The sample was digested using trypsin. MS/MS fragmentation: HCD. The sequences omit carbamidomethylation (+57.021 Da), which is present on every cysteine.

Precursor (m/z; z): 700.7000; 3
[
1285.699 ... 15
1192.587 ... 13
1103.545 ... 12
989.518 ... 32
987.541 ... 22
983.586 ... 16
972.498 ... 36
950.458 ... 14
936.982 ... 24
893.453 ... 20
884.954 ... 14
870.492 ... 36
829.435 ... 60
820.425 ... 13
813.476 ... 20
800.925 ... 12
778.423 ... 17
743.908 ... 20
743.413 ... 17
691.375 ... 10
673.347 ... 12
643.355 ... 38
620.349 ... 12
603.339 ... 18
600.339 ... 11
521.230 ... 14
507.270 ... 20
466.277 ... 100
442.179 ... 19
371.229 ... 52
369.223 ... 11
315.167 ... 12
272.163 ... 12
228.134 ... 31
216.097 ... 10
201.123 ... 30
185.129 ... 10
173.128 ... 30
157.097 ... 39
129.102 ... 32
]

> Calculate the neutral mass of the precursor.
The value is 2099.078 Da, the product of (m/z − 1.00728) and 3.

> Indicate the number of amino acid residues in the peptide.
Peptide length = 20 residues.

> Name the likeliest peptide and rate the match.
[+43.0058]-LASQGDSISSQLGPIHPPPR (99%)

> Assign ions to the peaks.
mz,ion
129.102,a_1
157.097,b_1
173.128,internal SI-28
201.123,internal SI
216.097,internal SQ
228.134,b_2
315.167,b_3
369.223,y_3
466.277,y_4
603.339,y_5
643.355,y_12^2
691.375,y_13-17^2
743.413,y_14^2
800.925,y_15^2
813.476,y_7
820.425,y_16-18^2
829.435,y_16^2
870.492,y_8
884.954,y_17-17^2
936.982,y_18^2
972.498,y_19^2
983.586,y_9
1285.699,y_12